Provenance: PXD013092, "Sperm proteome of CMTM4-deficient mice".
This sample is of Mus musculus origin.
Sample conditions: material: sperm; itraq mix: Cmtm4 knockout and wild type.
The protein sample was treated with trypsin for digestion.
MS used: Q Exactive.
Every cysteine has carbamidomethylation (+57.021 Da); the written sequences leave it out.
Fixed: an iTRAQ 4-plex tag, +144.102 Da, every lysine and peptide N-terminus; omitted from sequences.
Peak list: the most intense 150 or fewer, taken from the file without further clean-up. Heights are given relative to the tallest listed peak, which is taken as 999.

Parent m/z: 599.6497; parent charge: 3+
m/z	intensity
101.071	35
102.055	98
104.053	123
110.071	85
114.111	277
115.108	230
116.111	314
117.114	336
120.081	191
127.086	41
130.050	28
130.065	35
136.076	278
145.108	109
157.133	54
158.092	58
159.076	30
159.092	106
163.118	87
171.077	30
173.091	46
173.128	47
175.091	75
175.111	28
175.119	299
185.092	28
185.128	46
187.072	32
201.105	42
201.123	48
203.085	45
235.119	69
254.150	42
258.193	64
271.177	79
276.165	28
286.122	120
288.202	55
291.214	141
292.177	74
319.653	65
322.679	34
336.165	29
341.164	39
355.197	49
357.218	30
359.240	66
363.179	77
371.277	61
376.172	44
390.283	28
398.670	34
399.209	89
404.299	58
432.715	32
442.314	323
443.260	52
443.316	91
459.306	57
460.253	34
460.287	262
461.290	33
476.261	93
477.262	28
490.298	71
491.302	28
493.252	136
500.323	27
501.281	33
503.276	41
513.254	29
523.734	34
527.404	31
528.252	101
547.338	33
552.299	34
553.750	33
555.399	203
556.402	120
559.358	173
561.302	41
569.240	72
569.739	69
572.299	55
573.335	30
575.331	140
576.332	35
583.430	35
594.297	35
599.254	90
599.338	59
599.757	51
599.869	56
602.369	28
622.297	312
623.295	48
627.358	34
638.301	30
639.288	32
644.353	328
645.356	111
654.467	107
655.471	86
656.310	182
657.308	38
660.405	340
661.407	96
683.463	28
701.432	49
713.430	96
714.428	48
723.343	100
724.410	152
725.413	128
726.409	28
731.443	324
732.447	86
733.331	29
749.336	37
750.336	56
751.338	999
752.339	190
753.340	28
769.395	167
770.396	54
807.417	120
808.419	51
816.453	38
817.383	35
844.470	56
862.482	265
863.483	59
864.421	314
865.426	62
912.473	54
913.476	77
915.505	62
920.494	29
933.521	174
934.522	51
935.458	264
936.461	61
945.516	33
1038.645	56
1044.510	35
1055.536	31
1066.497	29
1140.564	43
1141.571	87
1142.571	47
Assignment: FSNEEIAMATVTALR (confidence 99%)
Precursor error: +0.7 ppm
Intensity explained: 53%
Cleavages seen: 13 of 14
Fragment annotation: 102.055 E immonium, 104.053 M immonium, 114.111 tag reporter, 115.108 tag reporter, 116.111 tag reporter, 117.114 tag reporter, 120.081 F immonium, 145.108 intact tag, 157.133 internal-IA-CO, 158.092 y_1-NH3, 173.091 internal-AT, 173.128 internal-TV-CO, 175.091 internal-AM-CO, 175.119 y_1, 185.128 internal-IA, 201.123 internal-TV, 203.085 internal-AM, 271.177 y_2-NH3, 288.202 y_2, 292.177 b_1, 357.218 y_7-H2O++, 359.240 y_3, 443.260 y_4-NH3, 460.287 y_4, 461.290 y_4 isotope, 493.252 b_3, 559.358 y_5, 594.297 a_4, 622.297 b_4, 623.295 b_4 isotope, 660.405 y_6, 661.407 y_6 isotope, 713.430 y_7-H2O, 714.428 y_7-H2O isotope, 723.343 a_5, 731.443 y_7, 732.447 y_7 isotope, 733.331 b_5-H2O, 751.338 b_5, 752.339 b_5 isotope, 753.340 b_5 2nd isotope, 844.470 y_8-H2O, 862.482 y_8, 863.483 y_8 isotope, 864.421 b_6, 865.426 b_6 isotope, 915.505 y_9-H2O, 933.521 y_9, 934.522 y_9 isotope, 935.458 b_7, 936.461 b_7 isotope, 1066.497 b_8